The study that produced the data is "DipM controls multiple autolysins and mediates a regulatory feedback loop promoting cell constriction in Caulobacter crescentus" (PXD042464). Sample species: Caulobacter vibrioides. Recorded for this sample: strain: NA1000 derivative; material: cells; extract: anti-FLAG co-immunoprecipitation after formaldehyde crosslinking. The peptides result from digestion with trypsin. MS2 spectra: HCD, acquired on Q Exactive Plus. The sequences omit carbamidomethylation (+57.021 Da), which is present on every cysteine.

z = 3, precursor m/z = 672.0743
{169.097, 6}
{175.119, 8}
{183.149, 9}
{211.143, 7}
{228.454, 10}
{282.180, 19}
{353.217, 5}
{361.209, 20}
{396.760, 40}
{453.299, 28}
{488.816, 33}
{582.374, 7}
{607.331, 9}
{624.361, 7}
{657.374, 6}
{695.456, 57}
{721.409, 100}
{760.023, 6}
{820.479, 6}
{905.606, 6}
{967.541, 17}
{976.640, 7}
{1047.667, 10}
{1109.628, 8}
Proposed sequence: RLVAAALPLAAFVPAVAHAR
Chance of being right: 0.99
Modified residues: none; Error: +0.5 ppm; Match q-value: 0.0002; From protein: Thiol-disulfide isomerase and thioredoxin (CCNA_00220, A0A0H3C425); Protein positions: 6-25; Taxon: Caulobacter vibrioides; Precursor neutral mass: 2013.201 Da
Peak identities: 169.097 = int PA, 175.119 = y1, 183.149 = int LP-28, 211.143 = int LP, 282.180 = int ALP, 353.217 = int AALP, 361.209 = y7^2, 396.760 = b8^2, 453.299 = b9^2, 488.816 = b10^2, 582.374 = b6, 607.331 = y6-17, 624.361 = y6, 695.456 = b7, 721.409 = y7, 820.479 = y8, 905.606 = b9, 967.541 = y9, 976.640 = b10, 1047.667 = b11, 1109.628 = y11